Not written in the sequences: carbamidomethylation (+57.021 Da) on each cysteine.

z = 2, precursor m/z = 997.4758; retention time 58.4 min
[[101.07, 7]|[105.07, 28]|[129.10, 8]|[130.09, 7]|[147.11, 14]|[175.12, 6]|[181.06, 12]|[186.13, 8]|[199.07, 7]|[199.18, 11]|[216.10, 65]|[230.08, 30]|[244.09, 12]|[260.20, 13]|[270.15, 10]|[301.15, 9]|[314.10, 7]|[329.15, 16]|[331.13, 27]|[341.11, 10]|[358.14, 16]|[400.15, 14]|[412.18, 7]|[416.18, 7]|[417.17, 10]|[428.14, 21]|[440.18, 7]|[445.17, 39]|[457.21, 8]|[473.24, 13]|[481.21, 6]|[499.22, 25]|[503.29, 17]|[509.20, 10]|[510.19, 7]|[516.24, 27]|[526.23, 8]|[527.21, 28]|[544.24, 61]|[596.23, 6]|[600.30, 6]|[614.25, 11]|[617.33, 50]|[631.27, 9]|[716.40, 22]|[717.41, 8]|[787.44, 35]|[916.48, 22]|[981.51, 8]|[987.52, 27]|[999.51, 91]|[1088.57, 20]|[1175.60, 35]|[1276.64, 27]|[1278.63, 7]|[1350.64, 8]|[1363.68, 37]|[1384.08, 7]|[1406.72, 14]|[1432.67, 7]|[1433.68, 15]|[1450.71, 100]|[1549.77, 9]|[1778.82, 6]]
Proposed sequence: SQDNVSSTSTAEAVNNEIK [very high]
Mods: none
Chemical formula: C79H132N24O36
Monoisotopic mass: 1992.9236 Da
Matched intensity: 73%
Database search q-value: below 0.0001
Precursor neutral mass: 1992.937 Da
Fragment assignments:
147.11  y1
260.20  y2
503.29  y4
617.33  y5
716.40  y6
787.44  y7
916.48  y8
987.52  y9
1088.57  y10
1175.60  y11
1276.64  y12
1363.68  y13
1450.71  y14
1549.77  y15
216.10  b2
331.13  b3
445.17  b4
544.24  b5
631.27  b6
129.10  y1-H2O
130.09  y1-NH3
600.30  y5-NH3
1433.68  y14-NH3
199.07  b2-NH3
314.10  b3-NH3
428.14  b4-NH3
526.23  b5-H2O
527.21  b5-NH3
614.25  b6-NH3
417.17  a4
516.24  a5
230.08  internal DN
244.09  internal QD
301.15  internal NVS
329.15  internal DNV
358.14  internal QDN
416.18  internal DNVS
457.21  internal QDNV
101.07  imm. Q

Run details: Sample source (organism): Candida albicans. The sample: material: isolated mitochondria; extract: FASP trypsin digest. For digestion, trypsin was used. The peptide ions were fragmented by HCD; the mass spectrometer was LTQ Orbitrap Elite.